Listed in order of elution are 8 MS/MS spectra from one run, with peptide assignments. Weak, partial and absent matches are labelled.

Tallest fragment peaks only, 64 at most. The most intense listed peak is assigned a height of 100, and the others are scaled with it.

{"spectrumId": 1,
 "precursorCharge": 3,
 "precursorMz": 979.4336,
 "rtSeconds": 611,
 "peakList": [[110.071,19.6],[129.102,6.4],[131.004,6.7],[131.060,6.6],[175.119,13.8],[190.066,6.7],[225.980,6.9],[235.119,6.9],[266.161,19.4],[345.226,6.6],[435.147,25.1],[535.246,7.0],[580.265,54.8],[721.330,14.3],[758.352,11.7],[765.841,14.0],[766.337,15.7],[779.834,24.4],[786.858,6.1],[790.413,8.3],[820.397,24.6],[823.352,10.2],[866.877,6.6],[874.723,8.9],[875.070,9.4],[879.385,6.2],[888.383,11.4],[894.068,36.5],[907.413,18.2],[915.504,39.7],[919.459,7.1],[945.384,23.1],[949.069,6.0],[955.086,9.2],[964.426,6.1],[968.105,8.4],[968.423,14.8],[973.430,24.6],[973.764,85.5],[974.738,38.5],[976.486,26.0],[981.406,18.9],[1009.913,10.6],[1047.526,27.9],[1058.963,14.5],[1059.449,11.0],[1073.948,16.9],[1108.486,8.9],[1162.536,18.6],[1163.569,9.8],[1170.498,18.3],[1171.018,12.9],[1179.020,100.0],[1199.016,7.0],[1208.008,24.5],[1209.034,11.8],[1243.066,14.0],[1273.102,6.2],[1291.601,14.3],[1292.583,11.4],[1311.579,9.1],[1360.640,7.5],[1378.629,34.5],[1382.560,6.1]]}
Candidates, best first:
1. C[Carbamidomethyl]PH[Carbamidomethyl]KPLGENNC[Carbamidomethyl]GHSEDAGVVC[Carbamidomethyl]SEAVR - tentative, 50%
2. [Carbamidomethyl]-C[Carbamidomethyl]PHKPLGENNC[Carbamidomethyl]GHSEDAGVVC[Carbamidomethyl]SEAVR - doubtful, 15%
The fragments leave the site open.
Assigned peaks for the leading candidate: 1179.020 y22(2+) | 973.764 precursor-NH3(3+) | 580.265 b4 | 1378.629 y13 | 1047.526 y10 | 973.430 precursor-H2O(3+) | 820.397 y7 | 779.834 b13(2+) | 945.384 b16(2+) | 110.071 H immonium | 1162.536 y11 | 1170.498 y22-NH3(2+) | 1073.948 y20(2+) | 1058.963 b19(2+) | 721.330 y6 | 1291.601 y12 | 1243.066 y23(2+) | 175.119 y1 | 758.352 y14(2+) | 823.352 b14(2+) | 1108.486 b20(2+) | 790.413 b6 | 1360.640 y13-H2O | 919.459 y8 | 866.877 y16(2+) | 345.226 y3 | 786.858 y15(2+)

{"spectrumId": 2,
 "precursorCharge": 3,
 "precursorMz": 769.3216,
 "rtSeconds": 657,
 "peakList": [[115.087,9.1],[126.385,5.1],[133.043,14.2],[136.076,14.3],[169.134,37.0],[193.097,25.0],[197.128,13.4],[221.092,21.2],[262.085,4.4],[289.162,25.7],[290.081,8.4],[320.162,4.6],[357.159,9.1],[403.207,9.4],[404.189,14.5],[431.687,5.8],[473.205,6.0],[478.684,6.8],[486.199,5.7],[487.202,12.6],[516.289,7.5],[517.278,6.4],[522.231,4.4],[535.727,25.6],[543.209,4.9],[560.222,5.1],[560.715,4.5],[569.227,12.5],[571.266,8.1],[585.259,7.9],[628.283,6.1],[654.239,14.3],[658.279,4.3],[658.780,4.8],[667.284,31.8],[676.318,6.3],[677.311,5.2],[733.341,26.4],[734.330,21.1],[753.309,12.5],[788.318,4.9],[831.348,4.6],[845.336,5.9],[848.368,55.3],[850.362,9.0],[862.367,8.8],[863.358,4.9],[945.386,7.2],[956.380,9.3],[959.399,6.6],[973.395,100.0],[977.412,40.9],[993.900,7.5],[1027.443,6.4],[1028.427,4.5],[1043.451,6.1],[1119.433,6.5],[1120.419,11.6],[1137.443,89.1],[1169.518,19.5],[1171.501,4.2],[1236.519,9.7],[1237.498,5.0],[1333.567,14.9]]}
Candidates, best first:
1. GYVGNHC[Carbamidomethyl]GQPVC[Carbamidomethyl]EN[Deamidated]GC[Carbamidomethyl]LNGGR - leaning, 65%
2. GYVGNHC[Carbamidomethyl]GQPVC[Carbamidomethyl]ENGC[Carbamidomethyl]LN[Deamidated]GGR - doubtful, 35%
The fragments leave the site open.
Assigned peaks for the leading candidate: 973.395 b9 | 1137.443 y10 | 848.368 y8 | 977.412 y9 | 169.134 internal-PV-CO | 667.284 y12(2+) | 733.341 y7 | 289.162 y3 | 535.727 b10(2+) | 193.097 a2 | 221.092 b2 | 1169.518 b11 | 1333.567 y12 | 136.076 Y immonium | 133.043 C(cam) immonium | 197.128 internal-PV | 487.202 b9(2+) | 569.227 y10(2+) | 1120.419 y10-NH3 | 1236.519 y11 | 403.207 y4 | 357.159 internal-PVC[Carbamidomethyl] | 290.081 internal-C[Carbamidomethyl]E | 585.259 b11(2+) | 516.289 y5 | 993.900 y18(2+) | 478.684 b9-NH3(2+) | 959.399 y9-H2O | 1119.433 y10-H2O | 676.318 y6 | 628.283 b6 | 845.336 b8 | 486.199 internal-PVC[Carbamidomethyl]E | 560.222 y10-H2O(2+) | 788.318 b7 | 658.780 y12-H2O(2+)+i | 320.162 b3 | 831.348 y8-NH3 | 560.715 y10-NH3(2+) | 262.085 internal-C[Carbamidomethyl]E-CO | 658.279 y12-H2O(2+)

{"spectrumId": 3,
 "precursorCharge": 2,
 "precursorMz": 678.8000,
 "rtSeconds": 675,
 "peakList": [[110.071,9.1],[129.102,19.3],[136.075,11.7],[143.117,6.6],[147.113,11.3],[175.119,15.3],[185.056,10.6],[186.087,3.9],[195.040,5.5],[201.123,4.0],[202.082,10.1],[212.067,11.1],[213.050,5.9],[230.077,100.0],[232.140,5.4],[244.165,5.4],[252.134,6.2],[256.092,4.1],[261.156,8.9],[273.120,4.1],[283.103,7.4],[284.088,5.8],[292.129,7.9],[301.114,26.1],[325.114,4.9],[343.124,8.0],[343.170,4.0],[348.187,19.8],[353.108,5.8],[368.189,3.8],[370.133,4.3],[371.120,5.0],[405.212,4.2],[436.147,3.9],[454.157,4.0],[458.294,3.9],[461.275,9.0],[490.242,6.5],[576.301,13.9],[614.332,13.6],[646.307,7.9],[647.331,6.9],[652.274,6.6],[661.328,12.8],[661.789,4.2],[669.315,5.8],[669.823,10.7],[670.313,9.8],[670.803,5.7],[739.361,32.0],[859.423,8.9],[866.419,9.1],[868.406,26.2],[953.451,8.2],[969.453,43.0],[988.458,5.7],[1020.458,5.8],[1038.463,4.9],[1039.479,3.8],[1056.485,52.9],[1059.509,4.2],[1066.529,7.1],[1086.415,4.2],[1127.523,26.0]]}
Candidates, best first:
1. NN[Deamidated]ASTEYDLSNK - tentative, 55%
2. N[Deamidated]NASTEYDLSNK - tentative, 45%
The fragments leave the site open.
Assigned peaks for the leading candidate: 230.077 b2 | 1056.485 y9 | 969.453 y8 | 739.361 y6 | 868.406 y7 | 301.114 b3 | 1127.523 y10 | 348.187 y3 | 129.102 y1-H2O | 576.301 y5 | 136.075 Y immonium | 147.113 y1 | 212.067 b2-H2O | 202.082 a2 | 461.275 y4 | 261.156 y2 | 283.103 b3-H2O | 213.050 b2-NH3 | 284.088 b3-NH3 | 371.120 b4-NH3 | 1038.463 y9-H2O | 370.133 b4-H2O | 273.120 a3 | 201.123 internal-LS

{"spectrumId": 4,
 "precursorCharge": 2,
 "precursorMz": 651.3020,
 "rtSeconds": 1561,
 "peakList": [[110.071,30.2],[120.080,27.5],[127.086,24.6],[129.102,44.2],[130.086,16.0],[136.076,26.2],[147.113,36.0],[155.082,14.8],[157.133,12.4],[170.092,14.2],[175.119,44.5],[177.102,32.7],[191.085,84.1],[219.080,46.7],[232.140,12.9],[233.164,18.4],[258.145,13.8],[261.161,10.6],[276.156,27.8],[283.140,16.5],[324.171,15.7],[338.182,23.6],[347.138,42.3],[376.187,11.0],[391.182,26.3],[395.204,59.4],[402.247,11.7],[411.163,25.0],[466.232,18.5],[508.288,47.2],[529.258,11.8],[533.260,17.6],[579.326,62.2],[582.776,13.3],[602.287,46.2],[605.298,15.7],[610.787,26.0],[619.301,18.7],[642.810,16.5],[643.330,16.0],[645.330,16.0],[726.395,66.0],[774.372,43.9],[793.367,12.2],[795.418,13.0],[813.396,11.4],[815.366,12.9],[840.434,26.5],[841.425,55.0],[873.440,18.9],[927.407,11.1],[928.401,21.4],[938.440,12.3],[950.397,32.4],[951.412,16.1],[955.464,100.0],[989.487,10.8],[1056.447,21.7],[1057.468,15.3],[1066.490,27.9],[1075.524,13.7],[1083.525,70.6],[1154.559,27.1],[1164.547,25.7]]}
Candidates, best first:
1. M[Oxidation]AQNN[Deamidated]FALGYR - leaning, 80%
2. M[Oxidation]AQN[Deamidated]NFALGYR - doubtful, 20%
The fragments leave the site open.
Assigned peaks for the leading candidate: 955.464 y8 | 191.085 a2 | 1083.525 y9 | 726.395 y6 | 579.326 y5 | 395.204 y3 | 841.425 y7 | 508.288 y4 | 219.080 b2 | 175.119 y1 | 347.138 b3 | 1066.490 y9-NH3 | 120.080 F immonium | 1154.559 y10 | 136.076 Y immonium | 338.182 y2 | 619.301 precursor-CH4SO(2+) | 283.140 b3-CH4SO | 155.082 b2-CH4SO | 938.440 y8-NH3

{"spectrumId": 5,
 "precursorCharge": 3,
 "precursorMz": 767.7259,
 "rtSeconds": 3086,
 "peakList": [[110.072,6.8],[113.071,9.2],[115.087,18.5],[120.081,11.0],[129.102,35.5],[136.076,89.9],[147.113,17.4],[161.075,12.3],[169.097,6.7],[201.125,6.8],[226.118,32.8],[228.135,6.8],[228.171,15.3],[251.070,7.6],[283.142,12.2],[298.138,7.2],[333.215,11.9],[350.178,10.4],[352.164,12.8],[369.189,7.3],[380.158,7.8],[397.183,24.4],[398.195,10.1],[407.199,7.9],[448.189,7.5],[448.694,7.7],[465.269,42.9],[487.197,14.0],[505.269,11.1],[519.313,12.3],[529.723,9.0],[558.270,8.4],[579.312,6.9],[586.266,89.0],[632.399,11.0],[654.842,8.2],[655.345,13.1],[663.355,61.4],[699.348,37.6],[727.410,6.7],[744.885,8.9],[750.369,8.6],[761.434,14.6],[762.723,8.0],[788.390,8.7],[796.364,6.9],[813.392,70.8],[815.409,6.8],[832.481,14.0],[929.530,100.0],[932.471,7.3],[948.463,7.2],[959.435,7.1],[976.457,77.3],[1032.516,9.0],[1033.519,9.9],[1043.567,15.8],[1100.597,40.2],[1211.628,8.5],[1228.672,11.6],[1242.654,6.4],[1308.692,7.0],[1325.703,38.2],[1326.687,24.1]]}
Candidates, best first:
1. [Carbamidomethyl]-MPSNVINYPQGNPAELSVSVK - leaning, 65%
Assigned peaks: 929.530 y9 | 136.076 Y immonium | 586.266 b5 | 976.457 b8 | 813.392 b7 | 663.355 y13(2+) | 465.269 y9(2+) | 1100.597 y11 | 1325.703 y13 | 699.348 b6 | 129.102 y1-H2O | 226.118 internal-PQ | 397.183 internal-PQGN | 147.113 y1 | 1043.567 y10 | 228.171 y2-H2O | 761.434 y7 | 487.197 b4 | 832.481 y8 | 655.345 y13-NH3(2+)+i | 519.313 y5 | 161.075 a1 | 283.142 internal-PQG | 333.215 y3 | 632.399 y6 | 744.885 y14(2+) | 1211.628 y12-NH3 | 558.270 a5 | 654.842 y13-NH3(2+) | 298.138 internal-PAE | 948.463 a8 | 959.435 b8-NH3 | 1308.692 y13-NH3 | 796.364 b7-NH3 | 228.135 internal-IN | 201.125 internal-LS | 169.097 internal-PA

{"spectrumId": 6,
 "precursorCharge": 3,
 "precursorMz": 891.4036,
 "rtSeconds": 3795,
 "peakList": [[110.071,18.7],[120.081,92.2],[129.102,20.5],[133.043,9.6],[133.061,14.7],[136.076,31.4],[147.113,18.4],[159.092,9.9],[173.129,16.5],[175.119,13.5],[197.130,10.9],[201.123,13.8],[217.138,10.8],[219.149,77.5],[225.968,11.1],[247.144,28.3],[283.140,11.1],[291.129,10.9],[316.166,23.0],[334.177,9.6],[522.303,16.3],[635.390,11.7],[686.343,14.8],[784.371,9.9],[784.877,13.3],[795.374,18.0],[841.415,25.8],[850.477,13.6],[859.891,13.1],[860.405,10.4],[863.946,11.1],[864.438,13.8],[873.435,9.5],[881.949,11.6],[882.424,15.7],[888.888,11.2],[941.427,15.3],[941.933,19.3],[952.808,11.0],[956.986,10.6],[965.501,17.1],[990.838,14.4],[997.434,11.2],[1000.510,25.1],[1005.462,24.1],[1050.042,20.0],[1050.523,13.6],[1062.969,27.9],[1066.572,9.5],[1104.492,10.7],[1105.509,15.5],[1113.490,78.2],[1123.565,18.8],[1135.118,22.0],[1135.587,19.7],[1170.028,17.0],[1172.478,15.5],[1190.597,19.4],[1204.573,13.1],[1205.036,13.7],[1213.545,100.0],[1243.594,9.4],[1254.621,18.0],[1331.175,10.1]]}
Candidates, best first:
1. FVSITDQYEPTDMGTDSQIFISR and a sodium ion in place of a proton (+21.982 Da), position not fixed by the fragments - fairly confident, 90%
Assigned peaks: 1213.545 y21(2+) | 120.081 F immonium | 1113.490 y19(2+) | 219.149 a2 | 136.076 Y immonium | 247.144 b2 | 1062.969 y18(2+) | 1005.462 y17(2+) | 316.166 b3-H2O | 941.933 y16(2+)+i | 1123.565 y10 | 1254.621 y11 | 795.374 y14(2+) | 965.501 y8 | 1170.028 y20(2+) | 173.129 internal-SI-CO | 522.303 y4 | 941.427 y16(2+) | 201.123 internal-SI | 1205.036 y21-NH3(2+) | 850.477 y7 | 175.119 y1 | 859.891 y15(2+) | 635.390 y5 | 1104.492 y19-H2O(2+) | 334.177 b3 | 1066.572 y9

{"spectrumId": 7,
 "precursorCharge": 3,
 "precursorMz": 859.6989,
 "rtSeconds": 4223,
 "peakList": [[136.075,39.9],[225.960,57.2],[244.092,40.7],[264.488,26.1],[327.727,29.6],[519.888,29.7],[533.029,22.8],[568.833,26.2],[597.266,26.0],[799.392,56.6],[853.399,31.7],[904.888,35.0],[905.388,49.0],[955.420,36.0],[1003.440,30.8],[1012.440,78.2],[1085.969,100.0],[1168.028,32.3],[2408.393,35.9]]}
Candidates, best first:
1. GDAYFNTGDLMAEDQQGFIC[Carbamidomethyl]FR + a sodium ion in place of a proton (+21.982 Da) (site open) - tentative, 40%
Assigned peaks: 1085.969 y18(2+) | 1012.440 y17(2+) | 799.392 y6 | 905.388 y15(2+)+i | 244.092 b3 | 136.075 Y immonium | 955.420 y16(2+) | 904.888 y15(2+) | 1003.440 y17-H2O(2+)

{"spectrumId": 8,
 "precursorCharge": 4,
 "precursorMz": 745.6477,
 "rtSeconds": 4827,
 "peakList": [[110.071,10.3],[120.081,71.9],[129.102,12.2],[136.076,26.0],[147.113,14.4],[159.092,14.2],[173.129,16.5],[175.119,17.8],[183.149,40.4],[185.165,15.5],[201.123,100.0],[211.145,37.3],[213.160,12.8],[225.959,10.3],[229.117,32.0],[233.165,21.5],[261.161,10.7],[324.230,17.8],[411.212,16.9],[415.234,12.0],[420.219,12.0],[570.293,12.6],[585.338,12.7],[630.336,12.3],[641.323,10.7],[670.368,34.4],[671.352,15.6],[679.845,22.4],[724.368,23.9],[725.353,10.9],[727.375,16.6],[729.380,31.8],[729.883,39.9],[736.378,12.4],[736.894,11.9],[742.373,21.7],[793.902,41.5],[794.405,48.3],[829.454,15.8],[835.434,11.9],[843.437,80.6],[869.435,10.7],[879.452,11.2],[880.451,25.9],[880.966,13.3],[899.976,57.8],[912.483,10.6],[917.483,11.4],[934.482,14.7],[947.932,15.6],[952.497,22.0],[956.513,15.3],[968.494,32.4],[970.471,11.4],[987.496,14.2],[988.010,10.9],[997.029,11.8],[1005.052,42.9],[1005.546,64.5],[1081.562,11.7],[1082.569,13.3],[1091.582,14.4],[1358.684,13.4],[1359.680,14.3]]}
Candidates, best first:
1. DLPISNSAATPLLVEVNYLSNHNDIIR picked at isotope +1 - confident, 99%
Assigned peaks: 201.123 a2 | 843.437 y14(2+) | 1005.546 y17(2+)+i | 899.976 y15(2+) | 794.405 y13(2+)+i | 1005.052 y17(2+) | 793.902 y13(2+) | 183.149 internal-LP-CO | 729.883 y12(2+)+i | 211.145 internal-LP | 670.368 y17(3+) | 968.494 y8 | 229.117 b2 | 729.380 y12(2+) | 136.076 Y immonium | 679.845 y11(2+) | 324.230 internal-LPI | 175.119 y1 | 727.375 b7 | 185.165 internal-LV-CO | 956.513 y16(2+) | 1359.680 y11+i | 1358.684 y11 | 1082.569 y19-NH3(2+) | 213.160 internal-LV | 570.293 internal-PISNSA | 1081.562 y9 | 970.471 b10 | 917.483 y25(3+) | 869.435 b9 | 110.071 H immonium

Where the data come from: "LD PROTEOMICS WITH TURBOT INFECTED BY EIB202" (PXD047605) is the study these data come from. The biological material was derived from Scophthalmus maximus. Experimental condition: material: liver lipid droplets; time: 48 hours post-injection; treatment: PBS injection (control). Proteins were cut into peptides with trypsin. The fragmentation method was HCD, and the measurements were made on Q Exactive HF.